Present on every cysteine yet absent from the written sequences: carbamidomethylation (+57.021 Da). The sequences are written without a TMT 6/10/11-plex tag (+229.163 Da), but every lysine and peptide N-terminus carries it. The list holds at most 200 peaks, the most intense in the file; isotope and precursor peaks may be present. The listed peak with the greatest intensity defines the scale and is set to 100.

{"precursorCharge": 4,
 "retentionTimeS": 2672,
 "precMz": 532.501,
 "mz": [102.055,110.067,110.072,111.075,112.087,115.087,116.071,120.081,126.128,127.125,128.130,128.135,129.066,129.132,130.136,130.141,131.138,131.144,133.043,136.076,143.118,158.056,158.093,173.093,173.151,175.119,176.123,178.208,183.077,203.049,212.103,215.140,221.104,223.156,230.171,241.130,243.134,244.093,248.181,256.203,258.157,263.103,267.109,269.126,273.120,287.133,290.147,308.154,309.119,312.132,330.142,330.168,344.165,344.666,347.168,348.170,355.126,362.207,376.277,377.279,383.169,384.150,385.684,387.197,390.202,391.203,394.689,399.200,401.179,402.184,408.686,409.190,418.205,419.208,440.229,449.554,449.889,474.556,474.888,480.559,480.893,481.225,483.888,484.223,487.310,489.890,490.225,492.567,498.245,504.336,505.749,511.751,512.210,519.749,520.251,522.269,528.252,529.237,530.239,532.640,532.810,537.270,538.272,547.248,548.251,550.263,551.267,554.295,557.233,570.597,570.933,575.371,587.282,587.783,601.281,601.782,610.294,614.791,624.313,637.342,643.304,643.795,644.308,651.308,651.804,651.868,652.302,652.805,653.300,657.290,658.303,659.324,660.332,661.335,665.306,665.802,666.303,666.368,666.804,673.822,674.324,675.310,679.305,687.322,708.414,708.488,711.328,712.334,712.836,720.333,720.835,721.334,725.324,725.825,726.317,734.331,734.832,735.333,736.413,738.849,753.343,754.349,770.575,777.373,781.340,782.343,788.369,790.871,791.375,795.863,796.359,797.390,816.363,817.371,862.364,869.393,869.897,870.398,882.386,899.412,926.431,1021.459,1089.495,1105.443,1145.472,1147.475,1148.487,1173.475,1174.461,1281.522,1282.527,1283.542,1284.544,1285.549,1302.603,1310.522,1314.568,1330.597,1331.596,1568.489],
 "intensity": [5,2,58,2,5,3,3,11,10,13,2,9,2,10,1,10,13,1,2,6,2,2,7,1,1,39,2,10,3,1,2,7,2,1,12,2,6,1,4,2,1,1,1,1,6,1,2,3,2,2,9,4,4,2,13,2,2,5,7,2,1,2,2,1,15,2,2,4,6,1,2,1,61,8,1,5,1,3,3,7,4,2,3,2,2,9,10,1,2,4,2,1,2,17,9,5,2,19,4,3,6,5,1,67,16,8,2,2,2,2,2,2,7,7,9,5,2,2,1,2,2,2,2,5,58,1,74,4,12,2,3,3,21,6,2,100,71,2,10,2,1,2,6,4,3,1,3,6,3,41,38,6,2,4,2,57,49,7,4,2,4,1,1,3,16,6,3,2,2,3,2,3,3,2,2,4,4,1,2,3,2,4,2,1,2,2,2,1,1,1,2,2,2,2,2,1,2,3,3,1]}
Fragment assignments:
* 175.119 = y1
* 290.147 = y2
* 347.168 = y3
* 418.205 = y4
* 547.248 = y5
* 660.332 = y6
* 797.390 = y7
* 399.200 = y7^2+
* 926.431 = y8
* 1089.495 = y9
* 673.822 = y11^2+
* 449.554 = y11^3+
* 492.567 = y12^3+
* 795.863 = y13^2+
* 869.393 = y14^2+
* 390.202 = b1
* 537.270 = b2
* 652.302 = b3
* 781.340 = b4
* 882.386 = b5
* 519.749 = b6^2+
* 601.281 = b7^2+
* 1330.597 = b8
* 665.802 = b8^2+
* 734.331 = b9^2+
* 489.890 = b9^3+
* 790.871 = b10^2+
* 570.597 = b11^3+
* 158.093 = y1-NH3
* 273.120 = y2-NH3
* 330.142 = y3-NH3
* 401.179 = y4-NH3
* 529.237 = y5-H2O
* 643.304 = y6-NH3
* 614.791 = y10-NH3^2+
* 1021.459 = b6-NH3
* 657.290 = b8-NH3^2+
* 725.324 = b9-H2O^2+
* 725.825 = b9-NH3^2+
* 362.207 = a1
* 753.343 = a4
* 1302.603 = a8
* 129.066 = internal-AG
* 215.140 = internal-LE-CO
* 243.134 = internal-LE
* 244.093 = internal-AGD
* 258.157 = internal-TR
* 263.103 = internal-FD
* 267.109 = internal-EH
* 387.197 = internal-ETR
* 550.263 = internal-ETRY
* 102.055 = imm(E)
* 110.072 = imm(H)
* 112.087 = imm(R-NH3)
* 120.081 = imm(F)
* 133.043 = imm(C(cam))
* 136.076 = imm(Y)
* 230.171 = whole tag
* 126.128 = tag reporter
* 127.125 = tag reporter
* 128.130 = tag reporter
* 128.135 = tag reporter
* 129.132 = tag reporter
* 130.136 = tag reporter
* 130.141 = tag reporter
* 131.138 = tag reporter
* 131.144 = tag reporter
* 111.075 = imm(H) iso1
* 176.123 = y1 iso1
* 348.170 = y3 iso1
* 391.203 = b1 iso1
* 402.184 = y4-NH3 iso1
* 419.208 = y4 iso1
* 449.889 = y11^3+ iso1
* 490.225 = b9^3+ iso1
* 520.251 = b6^2+ iso1
* 530.239 = y5-H2O iso1
* 538.272 = b2 iso1
* 548.251 = y5 iso1
* 551.267 = internal-ETRY iso1
* 570.933 = b11^3+ iso1
* 601.782 = b7^2+ iso1
* 653.300 = b3 iso1
* 661.335 = y6 iso1
* 666.303 = b8^2+ iso1
* 666.804 = b8^2+ iso2
* 674.324 = y11^2+ iso1
* 734.832 = b9^2+ iso1
* 735.333 = b9^2+ iso2
* 754.349 = a4 iso1
* 782.343 = b4 iso1
* 791.375 = b10^2+ iso1
* 796.359 = y13^2+ iso1
* 869.897 = y14^2+ iso1
* 870.398 = y14^2+ iso2
* 1331.596 = b8 iso1
Peptide matches:
  CFDETRYEHLEAGDR (very strong)
Modified residues: only the fixed ones; Bonds covered: 14 of 14; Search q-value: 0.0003; From protein: HGF activator (HGFAC, A0ABI7Z6V4); Location: 197-211; Species: Felis catus

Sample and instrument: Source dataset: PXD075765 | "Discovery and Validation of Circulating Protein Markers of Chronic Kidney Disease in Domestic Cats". The sample derives from Felis catus. Peptides were generated by digestion with trypsin. Analysis was carried out on Orbitrap Fusion Lumos.